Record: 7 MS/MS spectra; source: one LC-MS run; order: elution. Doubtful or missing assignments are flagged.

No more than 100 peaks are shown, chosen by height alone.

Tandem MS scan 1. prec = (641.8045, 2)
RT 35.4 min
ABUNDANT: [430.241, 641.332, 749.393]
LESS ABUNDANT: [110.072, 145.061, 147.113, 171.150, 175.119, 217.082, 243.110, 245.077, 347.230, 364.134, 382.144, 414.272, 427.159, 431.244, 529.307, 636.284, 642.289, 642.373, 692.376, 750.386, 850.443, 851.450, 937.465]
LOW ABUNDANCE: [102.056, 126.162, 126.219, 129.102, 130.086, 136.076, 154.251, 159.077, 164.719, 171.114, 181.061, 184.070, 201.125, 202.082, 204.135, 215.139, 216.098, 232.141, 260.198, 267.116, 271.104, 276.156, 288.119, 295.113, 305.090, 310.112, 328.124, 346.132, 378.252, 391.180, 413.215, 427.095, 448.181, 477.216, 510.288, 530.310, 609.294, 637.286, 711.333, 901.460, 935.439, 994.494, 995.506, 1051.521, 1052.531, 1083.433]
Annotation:
m/z 175.119: y1 +R
m/z 232.141: y2 +G
m/z 430.241: y4 +PT
m/z 529.307: y5 +V
m/z 692.376: y6 +Y
m/z 749.393: y7 +G
m/z 850.443: y8 +T
m/z 937.465: y9 +S
m/z 994.494: y10 +G
m/z 1051.521: y11 +G
m/z 145.061: b2 +SG
m/z 346.132: b5 +SGG
m/z 413.215: y4-NH3
m/z 271.104: b4-H2O
m/z 328.124: b5-H2O
m/z 159.077: internal TG
m/z 184.070: internal GSG-H2O
m/z 202.082: internal GSG
m/z 136.076: immonium Y
m/z 431.244: y4 M+1
m/z 530.310: y5 M+1
m/z 851.450: y8 M+1
m/z 1052.531: y11 M+1
Assignment: SGSGGSTGYVPTGR (confident)

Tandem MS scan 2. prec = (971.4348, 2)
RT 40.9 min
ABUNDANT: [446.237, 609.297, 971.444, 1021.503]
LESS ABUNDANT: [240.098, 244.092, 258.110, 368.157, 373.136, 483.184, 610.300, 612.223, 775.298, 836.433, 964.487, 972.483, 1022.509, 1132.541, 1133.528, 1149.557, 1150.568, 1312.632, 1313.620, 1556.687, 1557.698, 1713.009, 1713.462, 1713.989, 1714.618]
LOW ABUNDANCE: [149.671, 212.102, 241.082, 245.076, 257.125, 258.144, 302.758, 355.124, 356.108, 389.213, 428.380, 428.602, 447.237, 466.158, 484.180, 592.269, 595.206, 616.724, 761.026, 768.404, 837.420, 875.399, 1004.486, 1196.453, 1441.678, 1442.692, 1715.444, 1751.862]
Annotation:
m/z 389.213: y3 +NQK
m/z 446.237: y4 +G
m/z 609.297: y5 +Y
m/z 836.433: y7 +NI
m/z 964.487: y8 +Q
m/z 1021.503: y9 +G
m/z 1149.557: y10 +Q
m/z 1312.632: y11 +Y
m/z 1441.678: y12 +E
m/z 1556.687: y13 +D
m/z 258.110: b2 +EQ
m/z 258.144: y2-NH3
m/z 592.269: y5-NH3
m/z 1004.486: y9-NH3
m/z 1132.541: y10-NH3
m/z 240.098: b2-H2O
m/z 241.082: b2-NH3
m/z 368.157: b3-H2O
m/z 483.184: b4-H2O
m/z 612.223: b5-H2O
m/z 775.298: b6-H2O
m/z 244.092: internal QD
m/z 245.076: internal DE
m/z 257.125: internal QQ
m/z 355.124: internal QDE-H2O
m/z 373.136: internal QDE
m/z 447.237: y4 M+1
m/z 610.300: y5 M+1
m/z 1022.509: y9 M+1
m/z 1150.568: y10 M+1
m/z 1442.692: y12 M+1
m/z 1557.698: y13 M+1
Assignment: EQQDEYQGQNIYGNQK (confident)

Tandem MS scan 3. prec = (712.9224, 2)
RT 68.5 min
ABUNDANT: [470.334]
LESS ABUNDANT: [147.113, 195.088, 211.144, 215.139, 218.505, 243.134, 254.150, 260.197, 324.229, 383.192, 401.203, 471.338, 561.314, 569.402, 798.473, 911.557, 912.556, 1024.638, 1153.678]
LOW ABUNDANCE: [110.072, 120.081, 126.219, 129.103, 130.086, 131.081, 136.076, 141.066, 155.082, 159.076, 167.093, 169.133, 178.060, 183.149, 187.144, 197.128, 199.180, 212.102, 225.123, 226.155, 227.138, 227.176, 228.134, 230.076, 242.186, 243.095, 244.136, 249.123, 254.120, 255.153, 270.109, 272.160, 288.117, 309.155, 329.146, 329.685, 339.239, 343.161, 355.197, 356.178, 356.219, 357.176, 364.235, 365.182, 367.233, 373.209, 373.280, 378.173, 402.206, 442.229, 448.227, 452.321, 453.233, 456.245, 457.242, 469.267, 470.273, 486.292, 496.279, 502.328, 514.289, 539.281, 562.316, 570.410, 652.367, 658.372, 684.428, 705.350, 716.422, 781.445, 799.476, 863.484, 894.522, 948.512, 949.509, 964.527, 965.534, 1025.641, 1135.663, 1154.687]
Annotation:
m/z 147.113: y1 +K
m/z 260.197: y2 +L
m/z 373.280: y3 +I
m/z 470.334: y4 +P
m/z 569.402: y5 +V
m/z 684.428: y6 +D
m/z 798.473: y7 +N
m/z 911.557: y8 +I
m/z 1024.638: y9 +I
m/z 1153.678: y10 +E
m/z 159.076: b2 +GT
m/z 272.160: b3 +I
m/z 401.203: b4 +E
m/z 514.289: b5 +I
m/z 129.103: y1-H2O
m/z 130.086: y1-NH3
m/z 242.186: y2-H2O
m/z 452.321: y4-H2O
m/z 781.445: y7-NH3
m/z 894.522: y8-NH3
m/z 1135.663: y10-H2O
m/z 141.066: b2-H2O
m/z 254.150: b3-H2O
m/z 383.192: b4-H2O
m/z 496.279: b5-H2O
m/z 131.081: a2
m/z 373.209: a4
m/z 486.292: a5
m/z 169.133: internal VP-CO
m/z 183.149: internal PI-CO
m/z 187.144: internal TI-CO
m/z 197.128: internal VP
m/z 199.180: internal II-CO
m/z 211.144: internal PI
m/z 215.139: internal TI
m/z 225.123: internal IE-H2O
m/z 227.176: internal II
m/z 228.134: internal IN
m/z 230.076: internal ND
m/z 243.134: internal IE
m/z 324.229: internal PIL
m/z 329.146: internal NDV
m/z 343.161: internal IND
m/z 356.219: internal IEI
m/z 442.229: internal INDV
m/z 456.245: internal IIND
m/z 244.136: internal IE M+1
m/z 255.153: b3-H2O M+1
m/z 402.206: b4 M+1
m/z 471.338: y4 M+1
m/z 570.410: y5 M+1
m/z 799.476: y7 M+1
m/z 912.556: y8 M+1
m/z 1025.641: y9 M+1
m/z 1154.687: y10 M+1
Assignment: GTIEIINDVPILK (confident)

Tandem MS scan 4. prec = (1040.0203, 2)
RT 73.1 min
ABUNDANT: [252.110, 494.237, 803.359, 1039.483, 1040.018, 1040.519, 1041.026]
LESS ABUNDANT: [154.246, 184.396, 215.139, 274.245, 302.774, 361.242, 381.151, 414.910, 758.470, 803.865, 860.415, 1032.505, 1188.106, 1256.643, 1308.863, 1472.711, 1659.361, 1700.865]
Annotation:
m/z 361.242: y3 +LTK
m/z 1256.643: y10
m/z 1472.711: y12 +TD
m/z 252.110: b2 +HN
m/z 381.151: b3 +E
m/z 494.237: b4 +I
m/z 803.359: b13++
m/z 1040.018: precursor++
m/z 215.139: internal IT
m/z 803.865: b13++ M+1
m/z 1040.519: precursor++ M+1
m/z 1041.026: precursor++ M+2
Assignment: HNEIITDFQEQVEILTK + a sodium ion in place of a proton (+21.982 Da) (site open) (tentative)

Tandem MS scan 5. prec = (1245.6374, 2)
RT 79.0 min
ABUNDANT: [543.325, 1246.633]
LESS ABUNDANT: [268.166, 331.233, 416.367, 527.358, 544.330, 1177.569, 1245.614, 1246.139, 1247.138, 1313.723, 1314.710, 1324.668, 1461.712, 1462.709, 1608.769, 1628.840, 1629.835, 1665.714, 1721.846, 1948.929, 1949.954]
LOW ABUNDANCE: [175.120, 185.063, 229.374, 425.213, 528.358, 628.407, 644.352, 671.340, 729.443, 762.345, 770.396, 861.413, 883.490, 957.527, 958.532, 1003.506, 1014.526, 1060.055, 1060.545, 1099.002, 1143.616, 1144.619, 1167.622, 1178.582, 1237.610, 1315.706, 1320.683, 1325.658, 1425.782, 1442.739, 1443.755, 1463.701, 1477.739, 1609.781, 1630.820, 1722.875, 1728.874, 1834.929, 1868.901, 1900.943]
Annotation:
m/z 331.233: y3 +AIK
m/z 527.358: y5 +PV
m/z 628.407: y6 +T
m/z 729.443: y7 +T
m/z 957.527: y9 +NN
m/z 1143.616: y10 +W
m/z 1313.723: y12 +GL
m/z 1442.739: y13 +E
m/z 1628.840: y14 +W
m/z 762.345: b8
m/z 861.413: b9 +V
m/z 425.213: b5-H2O
m/z 268.166: internal PVA
m/z 528.358: y5 M+1
m/z 958.532: y9 M+1
m/z 1144.619: y10 M+1
m/z 1629.835: y14 M+1
Assignment: LGSGQFGDVWEGLWNNTTPVAIK at M+1 (leaning)

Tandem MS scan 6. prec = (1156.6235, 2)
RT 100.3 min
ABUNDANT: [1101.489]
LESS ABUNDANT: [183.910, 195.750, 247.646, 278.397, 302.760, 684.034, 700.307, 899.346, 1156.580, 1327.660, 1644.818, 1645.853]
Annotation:
m/z 700.307: y6
m/z 1101.489: y10
m/z 1327.660: y12 +LL
m/z 1644.818: y15 +FGL
Assignment: EILPTLFGLLLGC(cam)LASTSYDK at M+1 (tentative)

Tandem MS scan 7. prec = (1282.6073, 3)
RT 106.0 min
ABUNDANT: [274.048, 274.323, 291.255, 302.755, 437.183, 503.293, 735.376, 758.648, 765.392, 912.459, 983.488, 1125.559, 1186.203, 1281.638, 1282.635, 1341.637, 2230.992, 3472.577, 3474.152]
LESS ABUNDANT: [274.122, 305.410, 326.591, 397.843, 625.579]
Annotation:
m/z 503.293: y4
m/z 765.392: y6 +FD
m/z 912.459: y7 +F
m/z 983.488: y8 +A
m/z 1125.559: y10 +AA
m/z 1341.637: y12 +SE
Assignment: IEDGN(deam)NFGVSIQEDTLAEIQTVESEAAAFFDQISR at M+1 (doubtful); else IEDGNN(deam)FGVSIQEDTLAEIQTVESEAAAFFDQISR at M+1 (doubtful); else IEDGNNFGVSIQEDTLAEIQ(deam)TVESEAAAFFDQISR at M+1 (doubtful); else IEDGNNFGVSIQ(deam)EDTLAEIQTVESEAAAFFDQISR at M+1 (doubtful)

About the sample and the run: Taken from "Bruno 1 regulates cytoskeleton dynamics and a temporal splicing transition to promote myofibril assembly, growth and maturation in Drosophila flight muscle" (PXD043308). Derived from Drosophila melanogaster. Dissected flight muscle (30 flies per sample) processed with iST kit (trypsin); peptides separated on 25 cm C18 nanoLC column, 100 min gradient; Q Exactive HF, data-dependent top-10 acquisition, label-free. Experimental condition: material: flight muscle. The peptides result from digestion with trypsin. Fragmentation by HCD; spectra measured on Q Exactive HF.